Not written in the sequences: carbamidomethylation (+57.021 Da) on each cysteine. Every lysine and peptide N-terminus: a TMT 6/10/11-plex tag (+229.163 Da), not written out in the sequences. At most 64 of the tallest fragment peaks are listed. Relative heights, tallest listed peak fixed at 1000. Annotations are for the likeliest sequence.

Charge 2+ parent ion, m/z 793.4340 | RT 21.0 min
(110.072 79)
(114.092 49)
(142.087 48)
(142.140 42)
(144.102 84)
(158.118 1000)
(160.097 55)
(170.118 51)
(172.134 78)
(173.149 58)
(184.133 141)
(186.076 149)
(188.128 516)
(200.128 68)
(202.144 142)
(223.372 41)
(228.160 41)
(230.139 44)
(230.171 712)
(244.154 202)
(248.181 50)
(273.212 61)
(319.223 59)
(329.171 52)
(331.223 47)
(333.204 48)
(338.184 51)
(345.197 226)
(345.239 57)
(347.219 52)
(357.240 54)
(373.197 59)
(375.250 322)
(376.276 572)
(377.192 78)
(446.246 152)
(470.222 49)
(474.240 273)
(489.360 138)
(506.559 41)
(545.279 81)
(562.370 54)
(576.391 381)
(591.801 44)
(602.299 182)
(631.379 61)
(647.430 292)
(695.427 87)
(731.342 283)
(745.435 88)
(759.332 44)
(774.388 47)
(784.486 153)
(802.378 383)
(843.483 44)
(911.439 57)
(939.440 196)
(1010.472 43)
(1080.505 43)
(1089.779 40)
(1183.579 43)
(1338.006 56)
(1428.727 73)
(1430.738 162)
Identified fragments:
| m/z | ion |
|---|---|
| 110.07 | Imm-H |
| 230.17 | cleaved tag |
| 345.20 | b1 |
| 376.28 | y1 |
| 446.25 | a2 |
| 470.22 | b7 2+ |
| 474.24 | b2 |
| 489.36 | y2 |
| 545.28 | b3 |
| 576.39 | y3 |
| 602.30 | b4 |
| 647.43 | y4 |
| 731.34 | b5 |
| 774.39 | a6 |
| 784.49 | y5 |
| 802.38 | b6 |
| 911.44 | a7 |
| 939.44 | b7 |
| 1010.47 | b8 |
Interpretation: N[Deamidated]EAGEAHASIK
Match probability: 99%
Molecular formula: C62[13C]8H114N16[15N]2O23
Calculated mass: 1584.8513 Da
Mass error: +1.3 ppm
Taxon: Mus musculus
Residues the ladder does not order: none

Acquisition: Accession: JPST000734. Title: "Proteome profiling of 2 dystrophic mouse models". Species of origin: Mus musculus. The sample: strain: C57BL/6 background; material: tibialis anterior muscle; health: mixed: healthy and Duchenne muscular dystrophy models; time: 16 weeks of age; multiplexed genotypes: wild type, mdx, mdx52 (3 mice each); fraction: IEF fraction 55. Protease for the digest: trypsin. Fragmentation by HCD; spectra measured on Q Exactive.